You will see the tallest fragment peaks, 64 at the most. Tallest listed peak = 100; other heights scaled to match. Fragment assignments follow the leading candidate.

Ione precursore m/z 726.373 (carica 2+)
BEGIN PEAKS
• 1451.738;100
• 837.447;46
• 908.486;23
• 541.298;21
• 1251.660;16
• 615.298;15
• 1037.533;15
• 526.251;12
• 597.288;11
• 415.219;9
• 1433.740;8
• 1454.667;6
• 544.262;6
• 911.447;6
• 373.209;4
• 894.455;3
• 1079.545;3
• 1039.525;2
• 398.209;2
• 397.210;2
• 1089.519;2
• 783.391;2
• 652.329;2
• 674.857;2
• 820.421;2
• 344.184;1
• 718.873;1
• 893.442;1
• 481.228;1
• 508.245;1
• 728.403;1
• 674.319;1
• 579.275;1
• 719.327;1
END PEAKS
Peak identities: 373.21 = y(3) | 541.30 = y(5) | 837.45 = y(8) | 908.49 = y(9) | 1037.53 = y(10) | 1251.66 = y(11) | 415.22 = b(3) | 544.26 = b(4) | 615.30 = b(5) | 783.39 = b(7) | 911.45 = b(8) | 1079.55 = b(10) | 652.33 = y(6)-NH3 | 820.42 = y(8)-NH3 | 397.21 = b(3)-H2O | 526.25 = b(4)-H2O | 597.29 = b(5)-H2O | 893.44 = b(8)-H2O | 1451.74 = precursor | 344.18 = int(K(+86.04)E)
Peptide call: EAK(+86.04)EAPAQPAPEK (confidence 90%)
Chemical formula: C63H102N16O23
Monoisotopic mass: 1450.7304 Da
Protein match: Splicing factor 3A subunit 2 (Sf3a2, G3UVU2)
Observed mass: 1450.731 Da
Order not shown by the fragments: E1-A2, P6-A7, P9-A10, P11-K13

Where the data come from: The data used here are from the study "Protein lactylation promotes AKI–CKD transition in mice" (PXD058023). The sample under study is from Mus musculus. The protein sample was treated with trypsin for digestion. Source instrument: timsTOF Pro. Multiply charged fragments may be listed at their singly charged m/z, since the data were charge-deconvoluted.